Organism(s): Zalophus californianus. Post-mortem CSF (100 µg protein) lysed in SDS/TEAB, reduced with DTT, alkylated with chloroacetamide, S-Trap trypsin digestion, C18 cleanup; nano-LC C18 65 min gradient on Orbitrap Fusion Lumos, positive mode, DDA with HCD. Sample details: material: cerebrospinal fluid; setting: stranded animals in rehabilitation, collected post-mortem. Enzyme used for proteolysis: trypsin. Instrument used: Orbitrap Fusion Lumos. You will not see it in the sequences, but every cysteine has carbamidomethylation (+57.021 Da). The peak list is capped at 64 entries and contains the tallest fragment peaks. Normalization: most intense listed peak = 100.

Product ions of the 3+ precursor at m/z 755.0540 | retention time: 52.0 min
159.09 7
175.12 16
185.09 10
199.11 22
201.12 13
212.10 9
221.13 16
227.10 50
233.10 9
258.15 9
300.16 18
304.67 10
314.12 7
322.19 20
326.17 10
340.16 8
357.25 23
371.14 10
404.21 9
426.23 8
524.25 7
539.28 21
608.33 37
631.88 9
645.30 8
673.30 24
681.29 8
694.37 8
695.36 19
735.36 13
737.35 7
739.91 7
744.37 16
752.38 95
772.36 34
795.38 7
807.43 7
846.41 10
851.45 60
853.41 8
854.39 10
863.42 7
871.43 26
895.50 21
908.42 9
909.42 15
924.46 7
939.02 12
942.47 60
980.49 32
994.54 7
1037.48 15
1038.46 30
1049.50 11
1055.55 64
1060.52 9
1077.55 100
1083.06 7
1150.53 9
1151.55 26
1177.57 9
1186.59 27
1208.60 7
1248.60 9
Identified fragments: {"y1 +R": 175.12, "y5": 608.33, "y5(2+)": 304.67, "y6 +S": 695.36, "y7 +G": 752.38, "y8 +V": 851.45, "y8(2+)": 426.23, "y9 +E": 980.49, "y10 +P": 1077.55, "y10(2+)": 539.28, "y11 +M": 1208.60, "b6": 673.30, "b7 +V": 772.36, "b8 +V": 871.43, "b9 +A": 942.47, "b10 +L": 1055.55, "b11 +M": 1186.59, "y7-17": 735.36, "y10-17": 1060.52, "b8-18": 853.41, "b9-18": 924.46, "a2": 221.13, "a6": 645.30, "a7": 744.37, "internal SP": 185.09, "internal PE-28": 199.11, "internal PE": 227.10, "internal PEV": 326.17}
Proposed peptide: TFTGEHVVALMPEVGSPQHAR
Probability correct: 99%
Alternatives: nothing close
Modified residues: none
Chemical formula: C99H155N29O30S
Calculated monoisotopic mass: 2262.1215 Da
Bonds covered: 12 of 20
From protein: Ganglioside-induced differentiation-associated protein 1-like 1 isoform X1 (GDAP1L1, A0A6J2FDB5)
Position in protein: 121-141
Observed mass: 2262.140 Da